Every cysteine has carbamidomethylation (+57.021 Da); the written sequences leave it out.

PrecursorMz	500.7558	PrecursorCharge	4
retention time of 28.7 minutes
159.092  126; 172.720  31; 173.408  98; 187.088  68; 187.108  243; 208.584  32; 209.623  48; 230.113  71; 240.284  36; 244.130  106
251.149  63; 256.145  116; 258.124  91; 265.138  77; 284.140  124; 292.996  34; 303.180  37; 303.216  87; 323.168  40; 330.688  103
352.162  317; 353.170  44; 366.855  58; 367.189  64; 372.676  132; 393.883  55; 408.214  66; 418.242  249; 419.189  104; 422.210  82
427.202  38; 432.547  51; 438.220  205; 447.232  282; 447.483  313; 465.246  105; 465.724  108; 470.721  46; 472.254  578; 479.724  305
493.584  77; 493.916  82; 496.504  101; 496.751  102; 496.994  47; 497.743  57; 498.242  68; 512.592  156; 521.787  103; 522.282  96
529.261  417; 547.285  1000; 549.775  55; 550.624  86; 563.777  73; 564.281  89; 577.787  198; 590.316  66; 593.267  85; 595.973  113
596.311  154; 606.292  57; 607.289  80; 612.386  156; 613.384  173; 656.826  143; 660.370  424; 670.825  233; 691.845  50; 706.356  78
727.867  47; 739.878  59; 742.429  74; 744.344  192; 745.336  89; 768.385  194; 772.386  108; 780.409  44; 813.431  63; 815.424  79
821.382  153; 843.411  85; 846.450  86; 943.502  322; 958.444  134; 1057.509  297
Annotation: 303.216 (y2 +RK), 418.242 (y3 +D), 209.623 (y3 2+), 547.285 (y4 +E), 660.370 (y5 +L), 330.688 (y5 2+), 846.450 (y6 +W), 943.502 (y7 +P), 472.254 (y7 2+), 521.787 (y8 2+ +V), 590.316 (y9 2+ +H), 393.883 (y9 3+), 739.878 (y12 2+ +PSD), 493.584 (y12 3+), 768.385 (y13 2+ +G), 512.592 (y13 3+), 595.973 (y15 3+ +HI), 352.162 (b3 +DVH), 465.246 (b4 +I), 706.356 (b7 +GPS), 821.382 (b8 +D), 958.444 (b9 +H), 479.724 (b9 2+), 1057.509 (b10 +V), 529.261 (b10 2+), 353.170 (b10 3+), 577.787 (b11 2+ +P), 670.825 (b12 2+ +W), 265.138 (y4-H2O 2+), 447.232 (b4-H2O), 470.721 (b9-H2O 2+), 187.108 (a2), 496.504 (precursor-NH3 4+), 251.149 (internal-HI), 256.145 (internal-PW-CO), 284.140 (internal-PW), 159.092 (immonium W), 493.916 (y12 3+ isotope), 496.751 (precursor-NH3 4+ isotope), 596.311 (y15 3+ isotope)
Match: DVHIGPSDHVPWLEDRK
P(correct): 0.99
Other contenders: nothing close
PTMs: none | Calculated monoisotopic mass: 1998.9912 Da | Matched intensity: 65% | Bonds covered: 13 of 16 | Taxon: Ferrimicrobium acidiphilum | Specificity: one end was not made by the enzyme

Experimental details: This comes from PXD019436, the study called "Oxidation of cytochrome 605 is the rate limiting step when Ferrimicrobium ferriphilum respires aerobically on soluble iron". The sample analysed here came from Ferrimicrobium acidiphilum DSM 19497. The sample: strain: DSM 19497; material: cells. Digestion of the proteins employed trypsin. These are HCD spectra acquired on Orbitrap Fusion.